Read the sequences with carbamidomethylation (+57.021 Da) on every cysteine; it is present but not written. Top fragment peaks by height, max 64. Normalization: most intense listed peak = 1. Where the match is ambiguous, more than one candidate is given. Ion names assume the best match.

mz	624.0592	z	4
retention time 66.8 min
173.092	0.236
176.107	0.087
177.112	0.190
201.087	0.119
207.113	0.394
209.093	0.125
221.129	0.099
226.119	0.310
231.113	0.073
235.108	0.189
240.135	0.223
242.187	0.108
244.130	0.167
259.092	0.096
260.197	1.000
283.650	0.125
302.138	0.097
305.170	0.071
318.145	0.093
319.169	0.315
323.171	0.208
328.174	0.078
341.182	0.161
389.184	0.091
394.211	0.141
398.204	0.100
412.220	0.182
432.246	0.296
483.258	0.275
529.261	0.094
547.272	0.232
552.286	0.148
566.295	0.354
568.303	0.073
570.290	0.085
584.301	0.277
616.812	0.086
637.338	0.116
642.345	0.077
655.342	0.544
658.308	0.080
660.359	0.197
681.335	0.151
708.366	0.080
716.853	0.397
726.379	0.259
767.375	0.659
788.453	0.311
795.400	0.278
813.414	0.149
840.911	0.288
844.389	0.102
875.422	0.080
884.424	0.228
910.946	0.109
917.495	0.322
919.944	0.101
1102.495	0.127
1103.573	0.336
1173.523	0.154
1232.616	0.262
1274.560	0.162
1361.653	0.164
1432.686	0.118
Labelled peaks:
* 260.197 = y2
* 432.246 = y4
* 547.272 = y5
* 660.359 = y6
* 788.453 = y7
* 917.495 = y8
* 1103.573 = y9
* 552.286 = y9^2
* 1232.616 = y10
* 616.812 = y10^2
* 1361.653 = y11
* 681.335 = y11^2
* 1432.686 = y12
* 716.853 = y12^2
* 767.375 = y13^2
* 840.911 = y14^2
* 884.424 = y15^2
* 919.944 = y16^2
* 244.130 = b2
* 341.182 = b3
* 412.220 = b4
* 483.258 = b5
* 584.301 = b6
* 655.342 = b7
* 328.174 = b7^2
* 726.379 = b8
* 813.414 = b9
* 242.187 = y2-18
* 529.261 = y5-18
* 642.345 = y6-18
* 875.422 = y15-18^2
* 910.946 = y16-18^2
* 226.119 = b2-18
* 323.171 = b3-18
* 394.211 = b4-18
* 566.295 = b6-18
* 283.650 = b6-18^2
* 319.169 = b7-18^2
* 708.366 = b8-18
* 795.400 = b9-18
* 398.204 = b9-18^2
* 844.389 = b16-18^2
* 173.092 = internal AT
* 201.087 = internal AE
* 207.113 = internal SF-28
* 235.108 = internal SF
* 240.135 = internal PAA
* 259.092 = internal EE
* 302.138 = internal TAE
Likeliest peptide: DKPAATAASFTAEEWEKIDGDIK
Estimated probability: 99%
Next best: -
Mass error: +0.2 ppm
Intensity explained: 87%
Backbone bonds with an ion: 19 of 22
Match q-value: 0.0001
Species: Homo sapiens
Order taken from the database: D1-K2, G20-D21, I22-K23

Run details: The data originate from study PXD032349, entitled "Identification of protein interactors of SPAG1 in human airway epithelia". Organism: Homo sapiens. The enzyme used for digestion was trypsin. Tandem mass spectra were obtained on Q Exactive HF by means of HCD fragmentation.